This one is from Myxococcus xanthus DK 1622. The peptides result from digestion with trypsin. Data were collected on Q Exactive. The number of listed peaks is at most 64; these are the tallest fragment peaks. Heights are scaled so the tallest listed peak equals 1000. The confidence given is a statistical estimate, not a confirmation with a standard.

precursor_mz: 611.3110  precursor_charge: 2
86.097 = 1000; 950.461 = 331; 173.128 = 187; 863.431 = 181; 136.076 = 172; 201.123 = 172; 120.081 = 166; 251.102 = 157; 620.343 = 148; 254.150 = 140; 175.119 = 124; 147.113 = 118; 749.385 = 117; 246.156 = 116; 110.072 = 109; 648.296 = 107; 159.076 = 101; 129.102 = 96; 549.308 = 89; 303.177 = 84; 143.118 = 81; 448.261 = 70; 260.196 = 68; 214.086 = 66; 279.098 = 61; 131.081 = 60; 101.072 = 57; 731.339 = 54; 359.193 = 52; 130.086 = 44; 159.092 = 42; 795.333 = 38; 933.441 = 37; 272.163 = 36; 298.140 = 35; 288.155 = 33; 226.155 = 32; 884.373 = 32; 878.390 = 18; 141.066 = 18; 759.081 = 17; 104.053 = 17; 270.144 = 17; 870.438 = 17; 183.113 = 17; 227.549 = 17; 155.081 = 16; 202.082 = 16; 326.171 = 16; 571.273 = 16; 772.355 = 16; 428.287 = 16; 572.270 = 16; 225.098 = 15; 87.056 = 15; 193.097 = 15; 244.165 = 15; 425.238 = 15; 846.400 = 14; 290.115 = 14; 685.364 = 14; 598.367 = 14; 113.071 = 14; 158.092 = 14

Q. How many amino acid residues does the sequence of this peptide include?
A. It has 12 residues.

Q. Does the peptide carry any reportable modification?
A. No, none to report.

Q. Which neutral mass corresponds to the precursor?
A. With 1.00728 as the proton mass, (m/z − 1.00728) × 2 = 1220.607 Da.

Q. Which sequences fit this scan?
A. {"ASISNEATGMIK": "99%"}

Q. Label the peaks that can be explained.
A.
86.097  immonium L/I
950.461  y9
173.128  internal SI-CO
863.431  y8
201.123  internal SI
620.343  y6
254.150  b3-H2O
147.113  y1
749.385  y7
159.076  b2
129.102  y1-H2O
549.308  y5
448.261  y4
260.196  y2
131.081  a2
359.193  b4
130.086  y1-NH3
933.441  y9-NH3
272.163  b3
288.155  internal SIS
141.066  b2-H2O
104.053  immonium M
270.144  internal SIS-H2O
183.113  internal SI-H2O
202.082  internal SN
87.056  immonium N
244.165  a3
846.400  y8-NH3
290.115  internal TGM

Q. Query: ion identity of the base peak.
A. The signal at m/z 86.097 corresponds to immonium L/I, namely the immonium ion of leucine or isoleucine.

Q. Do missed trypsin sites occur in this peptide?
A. No site was missed.

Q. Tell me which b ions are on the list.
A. b2, b3 and b4.

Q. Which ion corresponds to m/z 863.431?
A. What appears at m/z 863.431 is y8, namely the last 8 residues (NEATGMIK), charge 1+.